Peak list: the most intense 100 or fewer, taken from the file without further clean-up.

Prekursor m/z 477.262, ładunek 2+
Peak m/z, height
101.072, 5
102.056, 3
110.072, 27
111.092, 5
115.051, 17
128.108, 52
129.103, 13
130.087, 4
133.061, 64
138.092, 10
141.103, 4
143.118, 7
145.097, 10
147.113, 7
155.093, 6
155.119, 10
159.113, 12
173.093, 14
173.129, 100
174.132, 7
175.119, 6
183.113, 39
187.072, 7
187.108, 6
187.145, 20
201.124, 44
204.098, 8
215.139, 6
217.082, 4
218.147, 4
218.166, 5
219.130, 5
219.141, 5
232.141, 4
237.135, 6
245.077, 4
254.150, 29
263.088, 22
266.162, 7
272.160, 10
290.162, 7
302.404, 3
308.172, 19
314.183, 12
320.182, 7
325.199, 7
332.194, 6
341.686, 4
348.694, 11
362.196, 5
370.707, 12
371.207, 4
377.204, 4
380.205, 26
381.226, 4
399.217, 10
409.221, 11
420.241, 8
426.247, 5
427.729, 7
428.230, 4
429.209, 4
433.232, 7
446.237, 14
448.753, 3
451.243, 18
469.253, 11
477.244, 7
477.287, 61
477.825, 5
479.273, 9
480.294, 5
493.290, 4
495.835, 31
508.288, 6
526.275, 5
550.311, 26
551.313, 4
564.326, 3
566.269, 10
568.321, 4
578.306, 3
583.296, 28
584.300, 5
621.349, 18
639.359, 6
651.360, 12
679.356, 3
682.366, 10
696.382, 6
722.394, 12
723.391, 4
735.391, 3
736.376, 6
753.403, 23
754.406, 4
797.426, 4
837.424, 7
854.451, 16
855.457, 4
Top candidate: VTAVHK(gg)AN
Chance of being right: 99%
Molecular formula: C40H68N14O13
Explained intensity: 55%
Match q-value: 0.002
Specificity: one end was not made by the enzyme
Order taken from the database: none
Peak assignments: 173.129: a2, 133.061: y1, 201.124: b2, 183.113: b2-H2O, 254.150: b3-H2O, 583.296: y4, 110.072: imm(H), 380.205: internal HK(gg), 550.311: internal AVHK(gg), 753.403: y6, 308.172: internal AVH, 451.243: internal HK(gg)A, 115.051: y1-H2O, 854.451: y7, 446.237: y3, 173.093: internal TA, 314.183: internal K(gg)A, 409.221: internal TAVH, 566.269: y4-NH3, 145.097: internal TA-CO, 272.160: b3, 682.366: y5, 479.273: internal VHK(gg), 204.098: y2, 427.729: y7++, 187.072: y2-NH3, 174.132: a2 13C, 837.424: y7-NH3, 237.135: internal VH, 736.376: y6-NH3, 508.288: b5, 480.294: a5, 584.300: y4 13C, 754.406: y6 13C, 377.204: y6++, 551.313: internal AVHK(gg) 13C, 855.457: y7 13C, 429.209: y3-NH3, 341.686: y5++, 428.230: y7++ 13C

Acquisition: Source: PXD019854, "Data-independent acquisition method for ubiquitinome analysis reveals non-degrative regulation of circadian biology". Sample source (organism): Homo sapiens. The sample: strain: U2OS; material: cells; treatment: MG132 (proteasome inhibitor); dose: 10 µM; time: 4 h; medium: DMEM with 10% fetal bovine serum; extract: diGly (K-ε-GG) antibody enrichment; fraction: pool P2. Digestion of the proteins employed trypsin. Spectra were recorded on Q Exactive using HCD fragmentation.